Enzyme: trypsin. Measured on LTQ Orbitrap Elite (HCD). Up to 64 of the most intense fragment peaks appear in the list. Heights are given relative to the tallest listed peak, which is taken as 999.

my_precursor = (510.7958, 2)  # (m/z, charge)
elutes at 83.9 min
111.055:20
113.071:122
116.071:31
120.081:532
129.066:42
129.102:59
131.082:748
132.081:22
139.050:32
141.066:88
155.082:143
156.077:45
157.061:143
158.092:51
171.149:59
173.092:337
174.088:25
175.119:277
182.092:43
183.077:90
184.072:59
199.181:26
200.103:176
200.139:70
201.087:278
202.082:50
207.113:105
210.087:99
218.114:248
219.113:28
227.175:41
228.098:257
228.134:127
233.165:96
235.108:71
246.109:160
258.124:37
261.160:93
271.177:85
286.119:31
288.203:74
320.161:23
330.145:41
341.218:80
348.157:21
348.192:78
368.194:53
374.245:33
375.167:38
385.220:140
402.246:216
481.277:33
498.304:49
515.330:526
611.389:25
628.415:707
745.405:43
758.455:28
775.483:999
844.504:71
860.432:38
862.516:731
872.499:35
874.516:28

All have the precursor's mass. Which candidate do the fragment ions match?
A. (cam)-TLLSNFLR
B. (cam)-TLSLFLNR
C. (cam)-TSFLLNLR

Select C ((cam)-TSFLLNLR). Matched b and y ion counts: 3 for A, 3 for B and 8 for C.

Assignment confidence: strong, 85%
Peak labels:
immonium F	120.08
a(1)	131.08
y(1)-17	158.09
y(1)	175.12
int. LL-28	199.18
int. LN-28	200.14
int. SF-28	207.11
a(2)	218.11
int. LL	227.18
b(2)-18	228.10
int. LN	228.13
int. FL-28	233.17
int. SF	235.11
b(2)	246.11
int. FL	261.16
y(2)-17	271.18
y(2)	288.20
int. LLN	341.22
int. SFL	348.19
int. FLL	374.25
b(3)-18	375.17
y(3)-17	385.22
y(3)	402.25
y(4)-17	498.30
y(4)	515.33
y(5)-17	611.39
y(5)	628.42
y(6)-17	758.46
y(6)	775.48
y(7)-18	844.50
y(7)	862.52